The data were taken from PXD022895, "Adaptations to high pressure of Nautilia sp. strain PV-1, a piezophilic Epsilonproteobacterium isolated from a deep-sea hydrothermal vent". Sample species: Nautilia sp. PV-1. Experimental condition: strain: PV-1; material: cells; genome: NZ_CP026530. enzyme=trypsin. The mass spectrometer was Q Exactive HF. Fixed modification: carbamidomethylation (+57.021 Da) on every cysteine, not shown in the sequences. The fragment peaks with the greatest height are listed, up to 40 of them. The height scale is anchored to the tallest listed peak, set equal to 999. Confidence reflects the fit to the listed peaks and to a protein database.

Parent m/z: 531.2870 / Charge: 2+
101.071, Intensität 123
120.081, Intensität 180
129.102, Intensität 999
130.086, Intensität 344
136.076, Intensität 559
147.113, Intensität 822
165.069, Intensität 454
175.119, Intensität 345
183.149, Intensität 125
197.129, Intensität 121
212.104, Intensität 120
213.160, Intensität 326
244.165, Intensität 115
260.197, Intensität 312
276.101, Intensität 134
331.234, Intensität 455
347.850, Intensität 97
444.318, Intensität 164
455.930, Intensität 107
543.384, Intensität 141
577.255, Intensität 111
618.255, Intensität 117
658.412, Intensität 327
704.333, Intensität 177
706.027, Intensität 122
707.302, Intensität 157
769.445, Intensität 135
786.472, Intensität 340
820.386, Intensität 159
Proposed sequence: M(+15.99)QQDVIALK, 99%
Modified residues: oxidation on M1; Theoretical neutral mass: 1060.5587 Da; Error: +0.7 ppm; Share of listed intensity explained: 63%; Source protein: Threonine--tRNA ligase (thrS, B9L5U7); Observed mass: 1060.559 Da
Marked peaks:
101.071, Intensität 123 "Q immonium"
120.081, Intensität 180 "?"
129.102, Intensität 999 "y1-18"
130.086, Intensität 344 "y1-17"
136.076, Intensität 559 "?"
147.113, Intensität 822 "y1"
165.069, Intensität 454 "?"
175.119, Intensität 345 "?"
183.149, Intensität 125 "?"
197.129, Intensität 121 "?"
212.104, Intensität 120 "b2-64"
213.160, Intensität 326 "int(VI)"
244.165, Intensität 115 "?"
260.197, Intensität 312 "y2"
276.101, Intensität 134 "b2"
331.234, Intensität 455 "y3"
347.850, Intensität 97 "?"
444.318, Intensität 164 "y4"
455.930, Intensität 107 "?"
543.384, Intensität 141 "y5"
577.255, Intensität 111 "?"
618.255, Intensität 117 "b5"
658.412, Intensität 327 "y6"
704.333, Intensität 177 "?"
706.027, Intensität 122 "?"
707.302, Intensität 157 "?"
769.445, Intensität 135 "y7-17"
786.472, Intensität 340 "y7"
820.386, Intensität 159 "?"